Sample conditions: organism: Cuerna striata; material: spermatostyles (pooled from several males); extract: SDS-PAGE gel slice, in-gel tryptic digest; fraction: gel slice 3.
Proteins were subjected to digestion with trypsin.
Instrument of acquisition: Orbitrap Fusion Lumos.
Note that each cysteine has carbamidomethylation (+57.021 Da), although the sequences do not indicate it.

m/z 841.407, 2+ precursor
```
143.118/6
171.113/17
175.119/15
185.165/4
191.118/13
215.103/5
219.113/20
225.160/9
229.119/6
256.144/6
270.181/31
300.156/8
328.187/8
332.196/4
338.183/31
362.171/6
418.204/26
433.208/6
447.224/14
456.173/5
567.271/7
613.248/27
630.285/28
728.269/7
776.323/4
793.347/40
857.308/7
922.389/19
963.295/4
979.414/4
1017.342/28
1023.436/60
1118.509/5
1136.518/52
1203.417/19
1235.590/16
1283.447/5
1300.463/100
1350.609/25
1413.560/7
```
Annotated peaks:
  175.119 y1 +R
  418.204 y3 +NE
  630.285 y5 +PD
  793.347 y6 +Y
  922.389 y7 +E
  1023.436 y8 +T
  1136.518 y9 +L
  1235.590 y10 +V
  1350.609 y11 +D
  219.113 b2 +FA
  332.196 b3 +I
  447.224 b4 +D
  776.323 y6-NH3
  1118.509 y9-H2O
  191.118 a2
  215.103 DV internal
  229.119 ID internal
  300.156 AID internal
  328.187 IDV internal
  456.173 PDNE internal
Ranked matches:
#1 FAIDVLTEYPDNER (99%)
Mods: none; Chemical formula: C75H112N18O26; Monoisotopic mass: 1680.7995 Da; Share of listed intensity explained: 53%; Bond coverage: 10 of 13; Source protein: Armadillo repeat-containing protein 6 (g.28101, A0A1B6GV47); Location: 285-298; Observed mass: 1680.799 Da; Order taken from the database: F1-A2, P10-D11, N12-E13
Probably mixed in: GLVIPWCEDCDYR (2+, m/z 841.87): b2 171.113, b3 270.181, y2 338.183, y5 728.269, y6 857.308, y7 1017.342, y8 1203.417, y9 1300.463, y10 1413.560